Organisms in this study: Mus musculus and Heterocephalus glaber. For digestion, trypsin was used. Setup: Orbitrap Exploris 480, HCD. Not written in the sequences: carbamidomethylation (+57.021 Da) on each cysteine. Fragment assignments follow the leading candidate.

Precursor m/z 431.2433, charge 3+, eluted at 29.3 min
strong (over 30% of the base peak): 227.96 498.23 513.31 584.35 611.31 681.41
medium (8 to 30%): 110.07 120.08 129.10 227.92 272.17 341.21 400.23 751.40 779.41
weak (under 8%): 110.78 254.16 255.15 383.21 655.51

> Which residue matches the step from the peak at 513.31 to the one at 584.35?
Observed difference: 71.04. Matching residue: alanine (A). Residue mass: 71.04.

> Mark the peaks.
[(254.16, "b2"), (255.15, "y2-NH3"), (272.17, "y2"), (341.21, "y6^2+"), (400.23, "y3"), (498.23, "b4"), (513.31, "y4"), (584.35, "y5"), (611.31, "b5"), (681.41, "y6"), (751.40, "a7"), (779.41, "b7")]

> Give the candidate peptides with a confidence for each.
1. RPQ[Deamidated]DLPAIQPR	0.95

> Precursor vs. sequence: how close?
The calculated value is m/z 431.2421, and the resulting error is +2.8 ppm.

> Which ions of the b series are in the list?
b2, b4, b5 and b7.

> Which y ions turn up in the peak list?
y2, y3, y4, y5 and y6.